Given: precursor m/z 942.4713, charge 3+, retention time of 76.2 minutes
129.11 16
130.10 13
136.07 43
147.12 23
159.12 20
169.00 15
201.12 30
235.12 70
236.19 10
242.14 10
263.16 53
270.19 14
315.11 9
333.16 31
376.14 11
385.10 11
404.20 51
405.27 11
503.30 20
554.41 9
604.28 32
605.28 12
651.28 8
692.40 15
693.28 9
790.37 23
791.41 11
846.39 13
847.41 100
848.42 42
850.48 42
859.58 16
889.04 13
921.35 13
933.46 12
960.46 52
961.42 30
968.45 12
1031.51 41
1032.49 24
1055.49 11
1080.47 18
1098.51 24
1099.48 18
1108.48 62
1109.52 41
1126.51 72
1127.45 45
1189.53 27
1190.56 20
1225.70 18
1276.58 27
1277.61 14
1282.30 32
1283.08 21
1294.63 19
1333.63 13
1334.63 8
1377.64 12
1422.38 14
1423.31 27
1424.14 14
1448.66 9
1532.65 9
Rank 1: YVLTGRYDSAPAT(-h2o)DGSGTALGWTVAWK
Reliability: 55%
Alternative assignments: YVLTGRYDSAPATD(-h2o)GSGTALGWTVAWK (confidence 35%)
From protein: Streptavidin (P22629)
Taxon: Streptomyces avidinii
Precursor neutral mass: 2824.392 Da
Ion assignments under the best match: 129.11 (y1-H2O), 136.07 (Imm-Y), 147.12 (y1), 159.12 (Imm-W), 235.12 (a2), 263.16 (b2), 315.11 (y2-H2O), 333.16 (y2), 376.14 (b3), 404.20 (y3), 405.27 (y3 13C), 503.30 (y4), 604.28 (y5), 605.28 (y5 13C), 790.37 (y6), 791.41 (y6 13C), 847.41 (y7), 848.42 (y7 13C), 850.48 (y17++), 889.04 (b18-H2O++), 933.46 (b19++), 960.46 (y8), 961.42 (y8 13C), 968.45 (b8), 1031.51 (y9), 1032.49 (y9 13C), 1055.49 (b9), 1098.51 (a10), 1108.48 (b10-H2O), 1109.52 (b10-H2O 13C), 1126.51 (b10), 1127.45 (b10 13C), 1189.53 (y11), 1190.56 (y11 13C), 1225.70 (y24++), 1276.58 (y12), 1282.30 (y25++), 1294.63 (b12), 1333.63 (y13), 1334.63 (y13 13C), 1377.64 (b13), 1448.66 (y14), 1532.65 (b15-NH3)

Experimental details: Proteins were proteolysed with trypsin. Precursors were fragmented using HCD; instrument: Orbitrap Fusion. The fragment scans are low resolution (about ±0.5 m/z).